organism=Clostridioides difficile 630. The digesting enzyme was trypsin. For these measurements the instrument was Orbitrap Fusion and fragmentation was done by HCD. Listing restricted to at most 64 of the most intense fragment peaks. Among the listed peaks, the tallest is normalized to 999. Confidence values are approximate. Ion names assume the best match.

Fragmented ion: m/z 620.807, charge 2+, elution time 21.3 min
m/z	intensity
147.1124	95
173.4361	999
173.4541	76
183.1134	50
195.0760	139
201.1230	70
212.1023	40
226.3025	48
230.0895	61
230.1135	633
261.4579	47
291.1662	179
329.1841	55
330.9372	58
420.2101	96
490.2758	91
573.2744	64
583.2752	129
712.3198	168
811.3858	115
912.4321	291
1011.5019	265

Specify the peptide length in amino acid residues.
11 amino acid residues.

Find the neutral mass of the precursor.
That works out to 1239.599 Da: (m/z − 1.00728) × 2.

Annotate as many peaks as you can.
147.11 [y1]; 291.17 [y3]; 420.21 [y4]; 583.28 [y5]; 712.32 [y6]; 811.39 [y7]; 912.43 [y8]; 1011.50 [y9]; 230.11 [b2]; 329.18 [b3]; 212.10 [b2-H2O]; 183.11 [internal-VT-H2O]; 201.12 [internal-VT]

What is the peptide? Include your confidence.
TQVTVEYEGSK (0.99)

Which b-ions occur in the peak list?
b2 and b3.

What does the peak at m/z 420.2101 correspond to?
The signal at m/z 420.2101 is annotated y4: the last 4 residues (EGSK), charge 1+.

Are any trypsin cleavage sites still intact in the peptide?
No, none.

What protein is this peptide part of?
S-adenosylmethionine synthase (metK, Q18CL7), residues 178 to 188.